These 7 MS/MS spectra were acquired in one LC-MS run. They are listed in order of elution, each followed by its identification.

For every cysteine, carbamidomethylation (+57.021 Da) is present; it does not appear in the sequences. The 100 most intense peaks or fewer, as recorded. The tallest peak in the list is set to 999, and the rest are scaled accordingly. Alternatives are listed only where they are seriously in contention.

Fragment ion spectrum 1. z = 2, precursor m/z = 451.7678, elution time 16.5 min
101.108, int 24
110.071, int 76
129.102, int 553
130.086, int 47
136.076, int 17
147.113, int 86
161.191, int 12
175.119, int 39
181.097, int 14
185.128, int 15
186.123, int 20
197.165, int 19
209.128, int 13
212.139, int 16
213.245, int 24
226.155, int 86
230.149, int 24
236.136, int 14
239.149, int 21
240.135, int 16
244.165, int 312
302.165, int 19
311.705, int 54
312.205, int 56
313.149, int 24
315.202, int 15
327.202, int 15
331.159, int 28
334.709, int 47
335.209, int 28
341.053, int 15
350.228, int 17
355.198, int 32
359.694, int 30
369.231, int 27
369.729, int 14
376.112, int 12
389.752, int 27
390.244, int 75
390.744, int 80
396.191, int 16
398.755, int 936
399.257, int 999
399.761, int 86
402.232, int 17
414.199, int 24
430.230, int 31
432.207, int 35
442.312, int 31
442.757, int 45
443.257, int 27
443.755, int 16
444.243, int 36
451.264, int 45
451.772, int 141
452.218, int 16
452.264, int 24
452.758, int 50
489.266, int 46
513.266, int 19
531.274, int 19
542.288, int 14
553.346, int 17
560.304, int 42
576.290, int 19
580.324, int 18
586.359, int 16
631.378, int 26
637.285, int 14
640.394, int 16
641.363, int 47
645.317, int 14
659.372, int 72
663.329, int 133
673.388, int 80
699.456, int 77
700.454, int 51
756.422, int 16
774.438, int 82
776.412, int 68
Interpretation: KTSATAVPK [99%]
PTMs: none; Molecular formula: C39H71N11O13; Precursor mass error: -2.5 ppm; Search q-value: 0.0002; Observed mass: 901.521 Da
Peak identities:
  147.113 y1
  244.165 y2
  586.359 y6
  673.388 y7
  774.438 y8
  230.149 b2
  489.266 b5
  560.304 b6
  659.372 b7
  756.422 b8
  129.102 y1-H2O
  130.086 y1-NH3
  226.155 y2-H2O
  212.139 b2-H2O
  236.136 b5-H2O(2+)
  542.288 b6-H2O
  641.363 b7-H2O
  101.108 a1
  631.378 a7
  442.757 p-H2O(2+)
  451.772 p(2+)
  443.257 p-H2O(2+) isotope
  443.755 p-H2O(2+) 2nd isotope

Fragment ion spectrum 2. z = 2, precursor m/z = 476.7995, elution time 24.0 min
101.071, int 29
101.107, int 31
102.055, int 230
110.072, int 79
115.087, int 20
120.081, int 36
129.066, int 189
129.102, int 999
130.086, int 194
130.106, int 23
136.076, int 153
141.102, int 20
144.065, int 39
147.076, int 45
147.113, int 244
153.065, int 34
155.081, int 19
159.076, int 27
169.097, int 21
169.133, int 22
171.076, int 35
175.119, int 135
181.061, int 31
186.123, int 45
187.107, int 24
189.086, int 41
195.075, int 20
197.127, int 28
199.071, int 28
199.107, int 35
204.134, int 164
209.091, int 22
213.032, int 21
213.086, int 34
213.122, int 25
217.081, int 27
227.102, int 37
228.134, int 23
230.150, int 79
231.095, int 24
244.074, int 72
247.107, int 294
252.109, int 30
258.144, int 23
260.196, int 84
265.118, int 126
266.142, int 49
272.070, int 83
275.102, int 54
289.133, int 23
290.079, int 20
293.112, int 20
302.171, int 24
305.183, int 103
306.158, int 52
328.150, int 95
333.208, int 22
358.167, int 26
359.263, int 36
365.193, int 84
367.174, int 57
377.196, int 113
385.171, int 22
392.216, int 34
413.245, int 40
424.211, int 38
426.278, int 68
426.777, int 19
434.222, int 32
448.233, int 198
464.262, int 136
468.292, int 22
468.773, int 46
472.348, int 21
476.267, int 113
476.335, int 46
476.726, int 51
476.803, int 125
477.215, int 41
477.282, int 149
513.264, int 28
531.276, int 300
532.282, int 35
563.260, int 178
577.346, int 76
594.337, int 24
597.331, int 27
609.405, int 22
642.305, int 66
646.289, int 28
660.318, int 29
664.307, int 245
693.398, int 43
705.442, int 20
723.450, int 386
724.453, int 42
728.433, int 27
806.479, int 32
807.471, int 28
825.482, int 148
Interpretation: TKGGHLVLK [99%]
PTMs: none; Molecular formula: C43H77N13O11; Precursor mass error: -2.2 ppm; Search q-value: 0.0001; Observed mass: 951.584 Da
Peak identities:
  147.113 y1
  260.196 y2
  359.263 y3
  472.348 y4
  609.405 y5
  723.450 y7
  426.278 y8(2+)
  230.150 b2
  594.337 b6
  693.398 b7
  806.479 b8
  129.102 y1-H2O
  130.086 y1-NH3
  213.122 b2-NH3
  468.292 p-NH3(2+)
  101.107 K immonium
  110.072 H immonium
  130.106 y1-H2O isotope
  426.777 y8(2+) isotope
  724.453 y7 isotope
Probable co-eluting peptide: ECTDAAMR [z=2] - y1 175.119, b2 290.079, y2 306.158, y3 377.196, y4 448.233, y5 563.260, y6 664.307

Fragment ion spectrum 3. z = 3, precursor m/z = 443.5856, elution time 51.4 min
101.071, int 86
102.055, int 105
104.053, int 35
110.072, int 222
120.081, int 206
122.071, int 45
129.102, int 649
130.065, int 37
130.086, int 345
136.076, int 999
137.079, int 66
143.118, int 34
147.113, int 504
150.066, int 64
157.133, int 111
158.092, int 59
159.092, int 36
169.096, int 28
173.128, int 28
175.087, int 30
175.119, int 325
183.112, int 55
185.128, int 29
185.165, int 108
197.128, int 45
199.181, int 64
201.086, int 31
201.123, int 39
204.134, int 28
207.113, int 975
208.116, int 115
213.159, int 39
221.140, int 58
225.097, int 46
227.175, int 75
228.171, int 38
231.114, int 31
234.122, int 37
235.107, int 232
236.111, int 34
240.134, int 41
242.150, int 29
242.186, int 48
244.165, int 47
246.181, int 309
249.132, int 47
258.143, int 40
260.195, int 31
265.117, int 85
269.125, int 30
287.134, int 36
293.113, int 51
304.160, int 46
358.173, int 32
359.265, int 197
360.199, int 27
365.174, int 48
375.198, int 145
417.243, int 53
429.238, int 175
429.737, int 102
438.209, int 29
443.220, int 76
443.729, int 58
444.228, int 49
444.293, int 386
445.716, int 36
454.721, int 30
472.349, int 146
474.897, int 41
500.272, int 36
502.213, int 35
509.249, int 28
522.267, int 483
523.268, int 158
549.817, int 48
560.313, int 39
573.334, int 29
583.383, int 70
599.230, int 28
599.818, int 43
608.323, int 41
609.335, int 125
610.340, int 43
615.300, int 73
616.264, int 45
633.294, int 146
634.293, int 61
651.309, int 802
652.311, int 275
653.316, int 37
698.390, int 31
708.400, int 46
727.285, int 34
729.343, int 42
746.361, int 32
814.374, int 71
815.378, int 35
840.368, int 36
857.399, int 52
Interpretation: IKEEDNQLIVK [99%]
PTMs: none; Molecular formula: C58H101N15O20; Precursor mass error: +0.2 ppm; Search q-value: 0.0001; Observed mass: 1327.735 Da
Peak identities:
  147.113 y1
  246.181 y2
  359.265 y3
  472.349 y4
  242.186 b2
  500.272 b4
  615.300 b5
  729.343 b6
  365.174 b6(2+)
  857.399 b7
  129.102 y1-H2O
  130.086 y1-NH3
  228.171 y2-H2O
  583.383 y5-NH3
  599.818 y10-NH3(2+)
  840.368 b7-NH3
  101.071 Q immonium
  102.055 E immonium

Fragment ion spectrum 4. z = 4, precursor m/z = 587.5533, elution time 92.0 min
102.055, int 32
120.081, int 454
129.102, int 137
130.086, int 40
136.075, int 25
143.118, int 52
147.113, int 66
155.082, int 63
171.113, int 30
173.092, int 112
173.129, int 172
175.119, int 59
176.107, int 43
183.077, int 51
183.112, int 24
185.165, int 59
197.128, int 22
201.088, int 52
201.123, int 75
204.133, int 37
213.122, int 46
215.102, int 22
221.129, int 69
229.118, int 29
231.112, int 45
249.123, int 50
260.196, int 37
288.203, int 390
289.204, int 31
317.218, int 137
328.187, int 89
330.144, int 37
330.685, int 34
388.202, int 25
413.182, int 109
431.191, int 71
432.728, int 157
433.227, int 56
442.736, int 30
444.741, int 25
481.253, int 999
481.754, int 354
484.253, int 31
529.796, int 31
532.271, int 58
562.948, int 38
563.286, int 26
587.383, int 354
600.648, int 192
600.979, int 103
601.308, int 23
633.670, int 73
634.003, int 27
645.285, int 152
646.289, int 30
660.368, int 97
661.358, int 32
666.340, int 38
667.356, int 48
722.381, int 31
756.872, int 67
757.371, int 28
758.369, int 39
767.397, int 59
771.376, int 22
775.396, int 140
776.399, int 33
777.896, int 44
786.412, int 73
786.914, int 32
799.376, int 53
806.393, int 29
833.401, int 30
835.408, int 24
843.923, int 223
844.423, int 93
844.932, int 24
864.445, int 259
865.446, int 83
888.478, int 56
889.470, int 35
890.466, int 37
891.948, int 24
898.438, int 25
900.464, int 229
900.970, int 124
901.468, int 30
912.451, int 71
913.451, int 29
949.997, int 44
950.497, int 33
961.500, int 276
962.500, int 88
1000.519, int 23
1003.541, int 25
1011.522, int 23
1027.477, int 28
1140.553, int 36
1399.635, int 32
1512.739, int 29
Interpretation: EAFTVIDQNRDGIIDKEDLR [99%]
PTMs: none; Molecular formula: C100H163N29O36; Precursor mass error: +1.1 ppm; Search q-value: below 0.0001; Observed mass: 2346.184 Da
Peak identities:
  175.119 y1
  288.203 y2
  532.271 y4
  660.368 y5
  330.685 y5(2+)
  775.396 y6
  388.202 y6(2+)
  888.478 y7
  444.741 y7(2+)
  529.796 y9(2+)
  722.381 y12(2+)
  786.412 y13(2+)
  843.923 y14(2+)
  562.948 y14(3+)
  900.464 y15(2+)
  600.648 y15(3+)
  949.997 y16(2+)
  633.670 y16(3+)
  1000.519 y17(2+)
  667.356 y17(3+)
  201.088 b2
  661.358 b6
  891.948 y15-NH3(2+)
  183.077 b2-H2O
  330.144 b3-H2O
  431.191 b4-H2O
  758.369 b7-H2O
  777.896 b14-H2O(2+)
  835.408 b15-H2O(2+)
  102.055 a1
  173.092 a2
  328.187 VID internal
  120.081 F immonium
  289.204 y2 isotope
  563.286 y14(3+) isotope
  600.979 y15(3+) isotope
  601.308 y15(3+) 2nd isotope
  634.003 y16(3+) isotope
  776.399 y6 isotope
  786.914 y13(2+) isotope
  844.423 y14(2+) isotope
  844.932 y14(2+) 2nd isotope
  900.970 y15(2+) isotope
  901.468 y15(2+) 2nd isotope
  950.497 y16(2+) isotope

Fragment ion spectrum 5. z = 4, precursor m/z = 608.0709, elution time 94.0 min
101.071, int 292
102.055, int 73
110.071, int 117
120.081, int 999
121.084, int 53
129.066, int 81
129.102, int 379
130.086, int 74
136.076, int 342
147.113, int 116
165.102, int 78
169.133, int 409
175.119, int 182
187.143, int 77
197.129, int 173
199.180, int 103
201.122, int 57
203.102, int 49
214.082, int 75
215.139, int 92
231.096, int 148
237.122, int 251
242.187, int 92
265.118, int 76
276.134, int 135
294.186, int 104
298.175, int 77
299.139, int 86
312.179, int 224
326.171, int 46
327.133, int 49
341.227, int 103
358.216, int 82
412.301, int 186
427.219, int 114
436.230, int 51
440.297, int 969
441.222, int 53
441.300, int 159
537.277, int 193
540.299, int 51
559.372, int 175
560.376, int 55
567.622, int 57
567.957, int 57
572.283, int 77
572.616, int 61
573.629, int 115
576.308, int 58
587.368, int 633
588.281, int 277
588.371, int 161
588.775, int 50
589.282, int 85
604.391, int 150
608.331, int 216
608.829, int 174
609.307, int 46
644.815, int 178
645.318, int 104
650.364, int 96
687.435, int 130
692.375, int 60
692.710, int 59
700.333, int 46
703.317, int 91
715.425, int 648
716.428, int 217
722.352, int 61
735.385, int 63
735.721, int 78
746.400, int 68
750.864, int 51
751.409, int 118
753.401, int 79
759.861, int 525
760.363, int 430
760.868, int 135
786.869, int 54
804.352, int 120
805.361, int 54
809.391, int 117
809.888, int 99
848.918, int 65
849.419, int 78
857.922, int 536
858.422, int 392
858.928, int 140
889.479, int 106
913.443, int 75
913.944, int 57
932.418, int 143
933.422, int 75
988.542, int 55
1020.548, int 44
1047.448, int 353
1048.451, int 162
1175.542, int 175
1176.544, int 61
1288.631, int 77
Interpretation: RALVFQPVTELKDQTDFEHR [99%]
PTMs: none; Molecular formula: C108H169N31O33; Precursor mass error: +1.9 ppm; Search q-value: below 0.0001; Observed mass: 2428.254 Da
Peak identities:
  175.119 y1
  312.179 y2
  441.222 y3
  588.281 y4
  703.317 y5
  804.352 y6
  932.418 y7
  1047.448 y8
  1175.542 y9
  1288.631 y10
  644.815 y10(2+)
  759.861 y12(2+)
  809.391 y13(2+)
  857.922 y14(2+)
  572.283 y14(3+)
  341.227 b3
  440.297 b4
  587.368 b5
  294.186 b5(2+)
  715.425 b6
  358.216 b6(2+)
  700.333 y11-H2O(2+)
  750.864 y12-H2O(2+)
  848.918 y14-H2O(2+)
  849.419 y14-NH3(2+)
  913.443 y15-NH3(2+)
  412.301 a4
  559.372 a5
  169.133 PV-CO internal
  197.129 PV internal
  201.122 VT internal
  203.102 TE-CO internal
  231.096 TE internal
  242.187 LK internal
  276.134 FQ internal
  298.175 PVT internal
  427.219 PVTE internal
  540.299 PVTEL internal
  101.071 Q immonium
  102.055 E immonium
  110.071 H immonium
  120.081 F immonium
  121.084 F immonium isotope
  441.300 b4 isotope
  560.376 a5 isotope
  572.616 y14(3+) isotope
  588.371 b5 isotope
  589.282 y4 isotope
  645.318 y10(2+) isotope
  716.428 b6 isotope
  760.363 y12(2+) isotope
  760.868 y12(2+) 2nd isotope
  805.361 y6 isotope
  809.888 y13(2+) isotope
  858.422 y14(2+) isotope
  858.928 y14(2+) 2nd isotope
  913.944 y15-NH3(2+) isotope
  933.422 y7 isotope
  1048.451 y8 isotope
  1176.544 y9 isotope

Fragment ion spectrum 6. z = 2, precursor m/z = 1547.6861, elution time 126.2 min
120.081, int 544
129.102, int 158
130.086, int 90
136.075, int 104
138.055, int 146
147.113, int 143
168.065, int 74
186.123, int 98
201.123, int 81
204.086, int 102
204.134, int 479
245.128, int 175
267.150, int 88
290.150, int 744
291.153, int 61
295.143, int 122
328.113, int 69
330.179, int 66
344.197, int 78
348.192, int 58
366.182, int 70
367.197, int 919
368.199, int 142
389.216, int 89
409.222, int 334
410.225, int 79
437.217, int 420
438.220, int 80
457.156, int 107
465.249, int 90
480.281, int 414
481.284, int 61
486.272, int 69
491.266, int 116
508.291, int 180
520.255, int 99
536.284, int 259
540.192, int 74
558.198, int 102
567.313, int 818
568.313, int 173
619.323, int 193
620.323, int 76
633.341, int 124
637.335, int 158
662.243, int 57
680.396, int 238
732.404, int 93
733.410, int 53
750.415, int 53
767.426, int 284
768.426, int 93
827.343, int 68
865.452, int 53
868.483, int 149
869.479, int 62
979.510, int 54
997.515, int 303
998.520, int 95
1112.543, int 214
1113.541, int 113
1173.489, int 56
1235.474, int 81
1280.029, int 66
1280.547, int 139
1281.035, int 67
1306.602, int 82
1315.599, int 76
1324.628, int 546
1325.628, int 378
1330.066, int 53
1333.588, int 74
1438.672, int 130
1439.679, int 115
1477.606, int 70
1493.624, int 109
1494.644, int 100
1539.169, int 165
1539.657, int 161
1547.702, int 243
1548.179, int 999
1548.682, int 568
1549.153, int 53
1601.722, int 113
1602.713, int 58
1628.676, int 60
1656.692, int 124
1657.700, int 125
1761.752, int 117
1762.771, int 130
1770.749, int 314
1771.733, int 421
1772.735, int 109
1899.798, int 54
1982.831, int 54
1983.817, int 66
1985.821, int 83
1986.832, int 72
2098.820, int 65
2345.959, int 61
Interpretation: AAFFVTLDEDSHCYNPDDETSLSLYGK [99%]
PTMs: only the fixed ones; Molecular formula: C136H196N32O49S; Precursor mass error: +0.9 ppm; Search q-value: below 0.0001; Observed mass: 3093.358 Da
Peak identities:
  147.113 y1
  204.134 y2
  367.197 y3
  480.281 y4
  567.313 y5
  680.396 y6
  767.426 y7
  868.483 y8
  997.515 y9
  1112.543 y10
  1324.628 y12
  1438.672 y13
  1601.722 y14
  1761.752 y15
  1985.821 y17
  1280.029 y22(2+)
  290.150 b3
  437.217 b4
  536.284 b5
  637.335 b6
  750.415 b7
  865.452 b8
  1333.588 b12
  1493.624 b13
  1656.692 b14
  1770.749 b15
  1982.831 b17
  129.102 y1-H2O
  130.086 y1-NH3
  186.123 y2-H2O
  979.510 y9-H2O
  1306.602 y12-H2O
  619.323 b6-H2O
  732.404 b7-H2O
  1315.599 b12-H2O
  409.222 a4
  508.291 a5
  1539.169 p-NH3(2+)
  201.123 VT internal
  267.150 FF-CO internal
  295.143 FF internal
  328.113 PDD internal
  330.179 FVT-H2O internal
  348.192 FVT internal
  366.182 AFF internal
  457.156 PDDE internal
  465.249 AFFV internal
  120.081 F immonium
  136.075 Y immonium
  291.153 b3 isotope
  368.199 y3 isotope
  410.225 a4 isotope
  438.220 b4 isotope
  481.284 y4 isotope
  568.313 y5 isotope
  620.323 b6-H2O isotope
  733.410 b7-H2O isotope
  768.426 y7 isotope
  869.479 y8 isotope
  998.520 y9 isotope
  1113.541 y10 isotope
  1325.628 y12 isotope
  1439.679 y13 isotope
  1602.713 y14 isotope
  1657.700 b14 isotope
  1986.832 y17 isotope

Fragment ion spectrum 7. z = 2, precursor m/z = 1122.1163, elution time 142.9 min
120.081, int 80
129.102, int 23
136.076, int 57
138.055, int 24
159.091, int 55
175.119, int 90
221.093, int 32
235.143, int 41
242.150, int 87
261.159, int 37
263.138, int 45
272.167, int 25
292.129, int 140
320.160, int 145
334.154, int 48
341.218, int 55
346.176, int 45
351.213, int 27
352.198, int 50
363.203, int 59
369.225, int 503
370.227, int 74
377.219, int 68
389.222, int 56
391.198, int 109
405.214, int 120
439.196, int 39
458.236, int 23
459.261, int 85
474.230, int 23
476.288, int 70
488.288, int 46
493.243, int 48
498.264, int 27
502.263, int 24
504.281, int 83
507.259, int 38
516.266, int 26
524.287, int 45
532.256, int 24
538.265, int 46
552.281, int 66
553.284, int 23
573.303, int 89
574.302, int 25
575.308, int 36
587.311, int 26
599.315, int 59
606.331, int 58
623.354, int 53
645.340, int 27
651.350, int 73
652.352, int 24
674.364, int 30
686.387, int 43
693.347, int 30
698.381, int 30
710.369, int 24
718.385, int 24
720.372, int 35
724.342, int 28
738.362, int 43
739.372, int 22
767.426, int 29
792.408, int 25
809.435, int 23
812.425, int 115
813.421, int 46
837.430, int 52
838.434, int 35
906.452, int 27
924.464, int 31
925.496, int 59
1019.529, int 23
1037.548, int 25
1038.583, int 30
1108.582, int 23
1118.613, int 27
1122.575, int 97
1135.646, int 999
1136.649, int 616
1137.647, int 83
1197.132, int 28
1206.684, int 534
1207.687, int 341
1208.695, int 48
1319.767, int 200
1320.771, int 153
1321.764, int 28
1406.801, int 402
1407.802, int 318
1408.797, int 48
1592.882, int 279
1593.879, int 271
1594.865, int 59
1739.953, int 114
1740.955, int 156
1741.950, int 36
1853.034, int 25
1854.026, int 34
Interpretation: VYGALFWSLAPLINVTEPPR [99%]
PTMs: none; Molecular formula: C108H163N25O27; Precursor mass error: +1.3 ppm; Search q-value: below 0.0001; Observed mass: 2242.218 Da
Peak identities:
  175.119 y1
  369.225 y3
  498.264 y4
  599.315 y5
  698.381 y6
  812.425 y7
  1135.646 y10
  1206.684 y11
  1319.767 y12
  1406.801 y13
  1592.882 y14
  1739.953 y15
  1853.034 y16
  263.138 b2
  320.160 b3
  391.198 b4
  504.281 b5
  651.350 b6
  837.430 b7
  924.464 b8
  1037.548 b9
  1108.582 b10
  351.213 y3-H2O
  352.198 y3-NH3
  1118.613 y10-NH3
  906.452 b8-H2O
  1019.529 b9-H2O
  235.143 a2
  363.203 a4
  476.288 a5
  623.354 a6
  809.435 a7
  221.093 YG internal
  242.150 GAL internal
  261.159 LF internal
  292.129 YGA internal
  334.154 FW internal
  341.218 LIN internal
  405.214 YGAL internal
  458.236 WSLA internal
  120.081 F immonium
  136.076 Y immonium
  159.091 W immonium
  370.227 y3 isotope
  652.352 b6 isotope
  813.421 y7 isotope
  838.434 b7 isotope
  1136.649 y10 isotope
  1137.647 y10 2nd isotope
  1207.687 y11 isotope
  1208.695 y11 2nd isotope
  1320.771 y12 isotope
  1321.764 y12 2nd isotope
  1407.802 y13 isotope
  1408.797 y13 2nd isotope
  1593.879 y14 isotope
  1740.955 y15 isotope
  1741.950 y15 2nd isotope
  1854.026 y16 isotope

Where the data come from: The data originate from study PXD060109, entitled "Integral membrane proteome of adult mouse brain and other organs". organism=Mus musculus. Sample details: genotype: wild type; material: skeletal muscle; extract: integral membrane fraction (carbonate-extracted); time: adult. Protein cleavage by trypsin.